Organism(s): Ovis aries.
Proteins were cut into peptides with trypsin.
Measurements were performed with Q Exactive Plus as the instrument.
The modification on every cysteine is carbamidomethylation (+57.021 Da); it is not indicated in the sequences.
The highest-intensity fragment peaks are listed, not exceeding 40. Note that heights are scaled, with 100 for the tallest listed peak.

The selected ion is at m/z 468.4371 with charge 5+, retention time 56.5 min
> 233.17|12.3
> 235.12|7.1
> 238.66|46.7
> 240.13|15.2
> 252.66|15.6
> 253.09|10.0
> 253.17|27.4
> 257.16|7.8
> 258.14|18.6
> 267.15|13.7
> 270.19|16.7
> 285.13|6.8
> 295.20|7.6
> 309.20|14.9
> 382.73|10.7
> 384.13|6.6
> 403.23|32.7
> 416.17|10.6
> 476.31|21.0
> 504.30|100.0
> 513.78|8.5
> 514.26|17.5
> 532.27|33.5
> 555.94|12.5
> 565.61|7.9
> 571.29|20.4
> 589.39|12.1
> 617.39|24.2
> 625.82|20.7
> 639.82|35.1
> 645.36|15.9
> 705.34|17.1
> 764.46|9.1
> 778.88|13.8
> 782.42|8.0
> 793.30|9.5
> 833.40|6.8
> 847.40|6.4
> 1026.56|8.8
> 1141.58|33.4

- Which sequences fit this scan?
  IRPHLFFDDHMFHIEGAQK
Confidence in the match: very strong
Close rivals: -

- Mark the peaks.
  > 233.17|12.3 [unassigned]
> 235.12|7.1 [int. PH]
> 238.66|46.7 [unassigned]
> 240.13|15.2 [unassigned]
> 252.66|15.6 [b4++]
> 253.09|10.0 [int. DH]
> 253.17|27.4 [b2-NH3]
> 257.16|7.8 [y2-H2O]
> 258.14|18.6 [y2-NH3]
> 267.15|13.7 [unassigned]
> 270.19|16.7 [b2]
> 285.13|6.8 [int. FH]
> 295.20|7.6 [unassigned]
> 309.20|14.9 [b5++]
> 382.73|10.7 [b6++]
> 384.13|6.6 [int. DHM]
> 403.23|32.7 [y4]
> 416.17|10.6 [int. HMF]
> 476.31|21.0 [a4]
> 504.30|100.0 [b4]
> 513.78|8.5 [b8++]
> 514.26|17.5 [y5-H2O]
> 532.27|33.5 [y5]
> 555.94|12.5 [unassigned]
> 565.61|7.9 [unassigned]
> 571.29|20.4 [b9++]
> 589.39|12.1 [a5]
> 617.39|24.2 [b5]
> 625.82|20.7 [unassigned]
> 639.82|35.1 [b10++]
> 645.36|15.9 [y6]
> 705.34|17.1 [b11++]
> 764.46|9.1 [b6]
> 778.88|13.8 [b12++]
> 782.42|8.0 [y7]
> 793.30|9.5 [unassigned]
> 833.40|6.8 [unassigned]
> 847.40|6.4 [b13++]
> 1026.56|8.8 [unassigned]
> 1141.58|33.4 [b9]

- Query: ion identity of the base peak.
  It is b4 at m/z 504.30: the first 4 residues (IRPH), charge 1+.